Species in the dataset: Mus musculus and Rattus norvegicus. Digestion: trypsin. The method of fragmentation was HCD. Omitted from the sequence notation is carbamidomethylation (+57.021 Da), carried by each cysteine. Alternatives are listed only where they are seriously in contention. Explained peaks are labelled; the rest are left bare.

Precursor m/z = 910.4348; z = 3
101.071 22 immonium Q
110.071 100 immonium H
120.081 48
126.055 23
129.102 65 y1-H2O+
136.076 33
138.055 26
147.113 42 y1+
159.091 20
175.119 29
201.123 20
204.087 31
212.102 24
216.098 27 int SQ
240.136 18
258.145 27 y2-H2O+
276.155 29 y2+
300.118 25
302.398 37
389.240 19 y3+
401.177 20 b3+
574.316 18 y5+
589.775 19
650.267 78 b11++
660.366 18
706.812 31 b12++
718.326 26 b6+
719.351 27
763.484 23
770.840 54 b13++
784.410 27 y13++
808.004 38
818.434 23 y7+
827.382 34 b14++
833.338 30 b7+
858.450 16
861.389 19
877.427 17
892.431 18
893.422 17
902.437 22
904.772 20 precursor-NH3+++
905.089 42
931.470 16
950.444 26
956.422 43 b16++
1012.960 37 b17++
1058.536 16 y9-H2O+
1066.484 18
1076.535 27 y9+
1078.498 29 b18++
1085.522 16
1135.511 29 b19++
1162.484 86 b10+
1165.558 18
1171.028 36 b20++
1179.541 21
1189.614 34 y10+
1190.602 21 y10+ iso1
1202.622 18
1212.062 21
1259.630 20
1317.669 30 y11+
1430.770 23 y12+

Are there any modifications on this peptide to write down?
No, none to report.

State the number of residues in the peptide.
Residue count: 23.

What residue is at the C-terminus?
Lysine [K].

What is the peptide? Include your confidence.
REDSMVDNSQHLQIEELMNALEK, 99%

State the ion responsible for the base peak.
You are looking at immonium H at m/z 110.071, which corresponds to the immonium ion of histidine.

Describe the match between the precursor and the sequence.
Calc. m/z 910.4338, error +1.1 ppm.

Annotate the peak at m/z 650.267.
The peak at m/z 650.267 comes from b11++, that is, the first 11 residues (REDSMVDNSQH), charge 2+.